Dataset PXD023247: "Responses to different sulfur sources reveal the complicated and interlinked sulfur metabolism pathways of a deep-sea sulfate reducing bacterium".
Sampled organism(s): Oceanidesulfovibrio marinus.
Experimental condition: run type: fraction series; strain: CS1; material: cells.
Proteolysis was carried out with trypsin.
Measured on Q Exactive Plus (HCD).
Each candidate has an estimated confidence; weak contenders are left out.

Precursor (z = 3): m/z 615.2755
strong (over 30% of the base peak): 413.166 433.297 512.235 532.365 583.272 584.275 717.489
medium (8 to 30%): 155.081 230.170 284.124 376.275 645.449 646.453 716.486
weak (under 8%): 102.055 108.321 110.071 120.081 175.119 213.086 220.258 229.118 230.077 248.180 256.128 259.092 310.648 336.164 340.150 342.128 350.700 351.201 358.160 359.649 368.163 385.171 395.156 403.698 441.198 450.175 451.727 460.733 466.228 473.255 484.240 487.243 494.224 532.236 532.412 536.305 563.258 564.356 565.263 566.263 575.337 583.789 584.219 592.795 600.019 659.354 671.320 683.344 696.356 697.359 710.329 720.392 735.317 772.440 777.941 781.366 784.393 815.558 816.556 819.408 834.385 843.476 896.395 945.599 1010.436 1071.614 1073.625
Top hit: (tmt)-ENM(ox)DVNDAFLC(cam)DR 90%
Modified residues: a TMT 6/10/11-plex tag on the N-terminus, oxidation on M3 and carbamidomethylation on C11 | Elemental formula: C72[13C]4H119N20[15N]O28S2 | Share of listed intensity explained: 7% | Protein match: NADH-quinone oxidoreductase (nuoG, A0ABX6NFY8) | Protein positions: 250-262 | Species: Oceanidesulfovibrio marinus | Measured neutral mass: 1842.805 Da | Order taken from the database: E1-N2, M3-D4, C11-D12
Peak labels: 230.170 = whole tag, 735.317 = b4, 175.119 = y1, 710.329 = y5, 563.258 = y4, 781.366 = y6, 120.081 = immonium F, 671.320 = b4-CH4SO, 1010.436 = y8, 450.175 = y3, 896.395 = y7, 102.055 = immonium E, 473.255 = b2, 834.385 = b5
Probably mixed in: (tmt)-TPFEDTAATM(ox)C(cam)K(tmt), 3+, precursor 615.98. Ions: 376.275 = y1, 536.305 = y2, 575.337 = b3, 683.344 = y3, 784.393 = y4, 819.408 = b5